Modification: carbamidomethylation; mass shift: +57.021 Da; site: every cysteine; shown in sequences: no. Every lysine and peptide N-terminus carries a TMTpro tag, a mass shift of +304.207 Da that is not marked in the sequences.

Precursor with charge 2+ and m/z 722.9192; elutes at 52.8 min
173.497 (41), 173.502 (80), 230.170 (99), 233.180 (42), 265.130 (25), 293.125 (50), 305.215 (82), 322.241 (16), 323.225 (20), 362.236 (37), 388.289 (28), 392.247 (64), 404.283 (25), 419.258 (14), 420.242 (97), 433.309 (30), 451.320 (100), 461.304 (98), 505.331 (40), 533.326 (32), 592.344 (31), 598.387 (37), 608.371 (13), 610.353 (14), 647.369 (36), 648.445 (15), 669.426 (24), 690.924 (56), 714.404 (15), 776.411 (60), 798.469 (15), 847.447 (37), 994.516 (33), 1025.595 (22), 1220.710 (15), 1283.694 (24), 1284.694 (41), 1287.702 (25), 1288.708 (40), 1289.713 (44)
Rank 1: DINEAFK
Confidence in the match: high, 99%
Theoretical neutral mass: 1443.8219 Da
Share of listed intensity explained: 45%
Measured neutral mass: 1443.824 Da
Order not shown by the fragments: none
Ion assignments: 305.215 [cleaved tag], 392.247 [a1], 420.242 [b1], 433.309 [y1-H2O], 451.320 [y1], 505.331 [a2], 533.326 [b2], 598.387 [y2], 647.369 [b3], 669.426 [y3], 714.404 [parent-NH3^2], 776.411 [b4], 798.469 [y4], 847.447 [b5], 994.516 [b6], 1025.595 [y6]

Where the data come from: Biological source: Rattus norvegicus. Sample conditions: material: whole brain. The proteins were cleaved with trypsin. Which instrument and fragmentation? Orbitrap Fusion and HCD.